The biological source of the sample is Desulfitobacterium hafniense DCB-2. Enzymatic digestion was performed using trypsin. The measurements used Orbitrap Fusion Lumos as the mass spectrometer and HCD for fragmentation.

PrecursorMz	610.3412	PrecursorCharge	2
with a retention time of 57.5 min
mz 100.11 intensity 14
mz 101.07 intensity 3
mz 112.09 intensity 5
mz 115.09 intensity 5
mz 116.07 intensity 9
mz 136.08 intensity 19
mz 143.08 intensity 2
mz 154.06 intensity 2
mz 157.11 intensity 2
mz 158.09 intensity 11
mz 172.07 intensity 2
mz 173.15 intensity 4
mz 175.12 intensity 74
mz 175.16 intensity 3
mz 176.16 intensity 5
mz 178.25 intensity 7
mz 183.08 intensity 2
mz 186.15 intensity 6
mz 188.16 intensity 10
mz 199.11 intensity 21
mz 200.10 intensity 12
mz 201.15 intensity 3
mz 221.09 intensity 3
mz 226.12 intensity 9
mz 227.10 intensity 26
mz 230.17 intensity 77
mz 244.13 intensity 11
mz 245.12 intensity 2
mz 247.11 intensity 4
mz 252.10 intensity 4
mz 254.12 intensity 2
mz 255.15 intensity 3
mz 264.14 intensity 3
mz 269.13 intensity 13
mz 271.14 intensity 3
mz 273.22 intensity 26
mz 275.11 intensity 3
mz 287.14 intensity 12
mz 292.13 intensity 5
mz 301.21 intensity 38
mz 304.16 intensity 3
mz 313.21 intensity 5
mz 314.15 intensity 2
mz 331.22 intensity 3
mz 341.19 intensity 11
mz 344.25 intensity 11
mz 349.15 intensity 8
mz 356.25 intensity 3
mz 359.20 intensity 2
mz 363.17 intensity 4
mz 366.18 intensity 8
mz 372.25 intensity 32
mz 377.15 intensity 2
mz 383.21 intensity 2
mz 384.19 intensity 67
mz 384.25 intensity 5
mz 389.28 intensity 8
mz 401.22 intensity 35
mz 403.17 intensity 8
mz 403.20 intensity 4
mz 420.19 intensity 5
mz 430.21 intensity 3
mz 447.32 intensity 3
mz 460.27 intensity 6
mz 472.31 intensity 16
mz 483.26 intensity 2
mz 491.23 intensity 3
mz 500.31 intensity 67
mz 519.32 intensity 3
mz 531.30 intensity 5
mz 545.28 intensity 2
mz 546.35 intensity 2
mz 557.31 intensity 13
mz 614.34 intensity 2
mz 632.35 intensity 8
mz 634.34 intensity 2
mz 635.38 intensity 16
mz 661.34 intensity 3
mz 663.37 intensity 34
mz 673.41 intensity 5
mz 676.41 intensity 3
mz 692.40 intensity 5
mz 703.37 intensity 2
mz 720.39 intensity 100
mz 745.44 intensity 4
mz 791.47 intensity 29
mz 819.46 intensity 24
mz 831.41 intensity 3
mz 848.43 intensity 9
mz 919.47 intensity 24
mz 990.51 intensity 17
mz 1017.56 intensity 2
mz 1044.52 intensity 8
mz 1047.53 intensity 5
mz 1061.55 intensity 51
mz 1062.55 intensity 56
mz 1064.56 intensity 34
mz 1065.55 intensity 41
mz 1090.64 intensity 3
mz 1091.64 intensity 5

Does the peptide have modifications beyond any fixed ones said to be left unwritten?
Yes, a TMT 6/10/11-plex tag on the N-terminus.

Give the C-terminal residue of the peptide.
Arginine (R).

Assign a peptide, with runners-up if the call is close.
(+229.16)-AAQYGVPER [99%]

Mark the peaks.
720.39 b5, 230.17 cleaved tag, 175.12 y1, 384.19 y3-NH3, 500.31 b3, 301.21 b1, 401.22 y3, 663.37 b4, 372.25 b2, 791.47 a6, 227.10 internal-PE, 273.22 a1, 819.46 b6, 919.47 y8, 199.11 internal-PE-CO, 136.08 Y immonium, 635.38 a4, 472.31 a3, 557.31 y5, 200.10 internal-AQ, 287.14 y2-NH3, 344.25 a2, 158.09 y1-NH3, 848.43 y7, 349.15 internal-QYG, 692.40 a5, 112.09 R-NH3 immonium, 420.19 internal-AQYG, 292.13 internal-QY, 363.17 internal-AQY, 304.16 y2, 221.09 internal-YG, 831.41 y7-NH3, 101.07 Q immonium, 264.14 internal-QY-CO, 157.11 y1-H2O, 383.21 y3-H2O, 483.26 y4-NH3, 703.37 b5-NH3

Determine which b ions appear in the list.
b1, b2, b3, b4, b5 and b6.

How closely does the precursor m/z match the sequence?
Taking 610.3353 as the calculated m/z, the error equals +9.7 ppm.